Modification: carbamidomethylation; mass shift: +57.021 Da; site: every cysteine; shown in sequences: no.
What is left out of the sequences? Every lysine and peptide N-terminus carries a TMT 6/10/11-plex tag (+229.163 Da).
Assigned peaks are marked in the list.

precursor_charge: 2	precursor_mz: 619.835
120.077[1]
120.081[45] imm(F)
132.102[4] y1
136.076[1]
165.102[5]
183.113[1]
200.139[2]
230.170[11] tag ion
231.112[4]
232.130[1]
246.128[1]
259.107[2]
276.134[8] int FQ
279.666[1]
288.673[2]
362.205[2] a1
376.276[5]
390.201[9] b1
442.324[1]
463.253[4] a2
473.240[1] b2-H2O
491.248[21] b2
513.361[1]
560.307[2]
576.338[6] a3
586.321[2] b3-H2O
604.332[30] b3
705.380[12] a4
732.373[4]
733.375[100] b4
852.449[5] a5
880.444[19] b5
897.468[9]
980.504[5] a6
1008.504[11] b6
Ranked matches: {"CTLEFQVI": "99%"}
Mods: only the fixed ones
Monoisotopic mass: 1237.6580 Da
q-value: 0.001
Measured neutral mass: 1237.655 Da
Order not fixed by the main ion series: none

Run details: The sample derives from Homo sapiens. Experimental condition: material: lung tissue; clinical group: never-smoker lung adenocarcinoma without EGFR or ALK alteration; extract: tryptic peptides, high-pH reversed-phase fraction, global proteome; fraction: 12. The proteins were cleaved with trypsin. The peptide ions were fragmented by HCD; the mass spectrometer was Q Exactive.